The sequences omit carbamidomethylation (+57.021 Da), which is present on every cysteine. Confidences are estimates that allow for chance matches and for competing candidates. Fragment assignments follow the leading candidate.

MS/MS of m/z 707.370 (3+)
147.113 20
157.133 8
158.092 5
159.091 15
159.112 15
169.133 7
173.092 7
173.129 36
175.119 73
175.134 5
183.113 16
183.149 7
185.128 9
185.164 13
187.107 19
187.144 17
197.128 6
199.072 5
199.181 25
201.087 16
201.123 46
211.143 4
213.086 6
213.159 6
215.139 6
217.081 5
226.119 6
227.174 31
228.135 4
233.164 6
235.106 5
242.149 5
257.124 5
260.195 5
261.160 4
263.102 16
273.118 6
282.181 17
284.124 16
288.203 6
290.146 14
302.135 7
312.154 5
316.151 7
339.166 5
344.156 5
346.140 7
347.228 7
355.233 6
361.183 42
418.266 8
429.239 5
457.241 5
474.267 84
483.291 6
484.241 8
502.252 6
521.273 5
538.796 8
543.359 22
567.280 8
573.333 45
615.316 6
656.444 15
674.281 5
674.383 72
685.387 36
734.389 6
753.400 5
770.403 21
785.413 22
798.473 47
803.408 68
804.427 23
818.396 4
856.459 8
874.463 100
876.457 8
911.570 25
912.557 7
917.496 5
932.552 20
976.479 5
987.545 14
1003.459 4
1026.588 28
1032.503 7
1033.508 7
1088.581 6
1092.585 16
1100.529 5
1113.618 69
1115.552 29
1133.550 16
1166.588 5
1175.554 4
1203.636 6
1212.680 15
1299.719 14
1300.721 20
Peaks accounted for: y(1) +R = 175.12; y(2) +D = 290.15; y(3) +A = 361.18; y(4) +L = 474.27; y(5) +V = 573.33; y(6) +T = 674.38; y(8) +AE = 874.46; y(9) +L = 987.55; y(10) +T = 1088.58; y(11) +D = 1203.64; b(2) +IL = 227.17; b(3) +Q = 355.23; b(4) +Q = 483.29; b(7) +GTE = 770.40; b(9) +FD = 1032.50; b(10) +T = 1133.55; y(1)-NH3 = 158.09; y(2)-NH3 = 273.12; y(3)-NH3 = 344.16; y(4)-NH3 = 457.24; y(7)-H2O = 785.41; y(8)-H2O = 856.46; b(10)-H2O = 1115.55; a(2) = 199.18; int. LA-CO = 157.13; int. AE-CO = 173.09; int. TV-CO = 173.13; int. TV-H2O = 183.11; int. LA = 185.13; int. VL-CO = 185.16; int. TL-CO = 187.14; int. TL-H2O = 197.13; int. DT-H2O = 199.07; int. AE = 201.09; int. TV = 201.12; int. VL = 213.16; int. TL = 215.14; int. DT = 217.08; int. FD-CO = 235.11; int. LQ = 242.15; int. QQ = 257.12; int. FD = 263.10; int. AET-H2O = 284.12; int. AET = 302.14; b(9) isotope = 1033.51
Likeliest peptide: ILQQGTEFDTLAETVLADR
Match confidence: very high, 99%
Mods: none | Theoretical neutral mass: 2119.0797 Da | Cleavages seen: 14 of 18 | Protein match: Neurofibromin (Nf1, Q04690) | Protein positions: 1188-1206 | Species: Mus musculus | Order not shown by the fragments: G5-E7, A12-E13

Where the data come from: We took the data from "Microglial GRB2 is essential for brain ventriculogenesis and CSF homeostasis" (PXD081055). Organism of origin: Mus musculus. Conditions of this sample: material: whole brain; genotype: microglia-specific Grb2 knockout (Cx3cr1-Cre Grb2 fl/fl); health: hydrocephalus. Proteolysis was carried out with trypsin. Mass spectrometer: Q Exactive Plus. Fragmentation method: HCD.